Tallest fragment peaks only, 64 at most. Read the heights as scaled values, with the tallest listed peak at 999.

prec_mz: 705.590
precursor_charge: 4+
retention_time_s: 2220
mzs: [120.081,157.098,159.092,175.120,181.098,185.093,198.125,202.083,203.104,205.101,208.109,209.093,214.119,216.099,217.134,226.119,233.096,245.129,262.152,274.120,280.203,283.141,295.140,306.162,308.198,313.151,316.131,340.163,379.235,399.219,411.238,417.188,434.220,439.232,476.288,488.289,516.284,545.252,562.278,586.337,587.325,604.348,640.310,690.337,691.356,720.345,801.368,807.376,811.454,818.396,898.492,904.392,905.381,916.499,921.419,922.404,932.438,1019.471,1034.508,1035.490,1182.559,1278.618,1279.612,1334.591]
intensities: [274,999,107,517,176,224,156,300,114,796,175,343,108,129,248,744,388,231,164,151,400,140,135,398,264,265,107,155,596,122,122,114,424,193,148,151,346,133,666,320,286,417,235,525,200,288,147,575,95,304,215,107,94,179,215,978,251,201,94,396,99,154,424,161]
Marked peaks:
175.120: y1+
198.125: a2+
202.083: internal GGS
208.109: b2-H2O+
209.093: b2-NH3+
214.119: internal GGV
226.119: b2+
283.141: internal PQG
295.140: internal PQS-H2O
306.162: y2+
308.198: internal PPL
313.151: internal PQS
340.163: internal PQGG
379.235: internal PPLA
434.220: y3+
439.232: internal PQGGV
476.288: internal PPPLA
516.284: b5-NH3+
545.252: y4-NH3+
562.278: y4+
586.337: b6-H2O+
587.325: b6-NH3+
604.348: b6+
690.337: y5+
801.368: y6-NH3+
811.454: b8-H2O+
818.396: y6+
916.499: b9+
932.438: y7+
1019.471: y8+
1334.591: y12+
Candidates, best first:
* QPPPLAPQSPQGGVMGGSNSNQQQQMR (90%)
Chemical formula: C115H187N39O40S2 | Organism: Homo sapiens | Observed mass: 2818.331 Da | Residues the ladder does not order: Q1-P2, P3-A6, P7-S9, P10-M15, G16-N19

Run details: The sample material stems from Homo sapiens. Digested with trypsin. MS instrument: LTQ Orbitrap Elite | fragmentation: HCD.